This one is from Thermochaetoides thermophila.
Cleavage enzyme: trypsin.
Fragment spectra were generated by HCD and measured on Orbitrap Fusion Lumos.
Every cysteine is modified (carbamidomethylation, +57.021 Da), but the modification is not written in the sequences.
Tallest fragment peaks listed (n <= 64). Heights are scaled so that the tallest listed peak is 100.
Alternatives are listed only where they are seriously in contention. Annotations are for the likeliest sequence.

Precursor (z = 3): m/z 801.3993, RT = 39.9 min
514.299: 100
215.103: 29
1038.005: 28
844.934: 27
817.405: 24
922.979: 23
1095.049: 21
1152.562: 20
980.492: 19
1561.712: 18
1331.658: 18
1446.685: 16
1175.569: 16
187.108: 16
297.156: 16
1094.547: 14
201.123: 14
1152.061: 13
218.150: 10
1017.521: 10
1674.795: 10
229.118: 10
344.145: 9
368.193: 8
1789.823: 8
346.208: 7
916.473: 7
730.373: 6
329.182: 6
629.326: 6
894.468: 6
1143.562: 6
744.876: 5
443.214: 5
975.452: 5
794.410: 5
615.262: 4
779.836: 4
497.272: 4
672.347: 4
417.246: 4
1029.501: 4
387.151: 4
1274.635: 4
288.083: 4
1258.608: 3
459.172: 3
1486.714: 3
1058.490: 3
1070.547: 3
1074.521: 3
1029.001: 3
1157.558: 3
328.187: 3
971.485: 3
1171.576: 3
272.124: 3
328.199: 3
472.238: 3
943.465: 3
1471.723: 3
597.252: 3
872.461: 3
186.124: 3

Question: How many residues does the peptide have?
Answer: 22 residues.

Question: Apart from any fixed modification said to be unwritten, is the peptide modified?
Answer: No reportable modification.

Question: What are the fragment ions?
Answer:
218.15 y2 +AK
346.21 y3 +Q
417.25 y4 +A
514.30 y5 +P
629.33 y6 +D
730.37 y7 +T
817.41 y8 +S
916.47 y9 +V
1017.52 y10 +T
744.88 y13++ +RWE
794.41 y14++ +V
844.93 y15++ +T
894.47 y16++ +V
922.98 y17++ +G
980.49 y18++ +D
1038.01 y19++ +D
1094.55 y20++ +L
1152.06 y21++ +D
215.10 b2 +VD
328.19 b3 +L
443.21 b4 +D
615.26 b6 +DG
1070.55 b10
1486.71 b13 +WET
1029.00 b19++
201.12 y2-NH3
328.20 y3-H2O
329.18 y3-NH3
497.27 y5-NH3
1471.72 y13-NH3
971.49 y18-H2O++
1029.50 y19-NH3++
597.25 b6-H2O
187.11 a2
229.12 internal DL
272.12 internal DGV
288.08 internal DDG
297.16 internal PAQ
344.15 internal DLD
368.19 internal PAQA
387.15 internal DDGV
459.17 internal DLDD
1095.05 y20++ 13C
1152.56 y21++ 13C

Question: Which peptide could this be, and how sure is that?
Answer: VDLDDGVTVRWETVSTDPAQAK (confidence 99%)

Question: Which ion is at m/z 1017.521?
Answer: Ion y10 is the peak at m/z 1017.521: the last 10 residues (TVSTDPAQAK), charge 1+.

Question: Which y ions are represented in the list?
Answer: y2, y3, y4, y5, y6, y7, y8, y9, y10, y13, y14, y15, y16, y17, y18, y19, y20 and y21.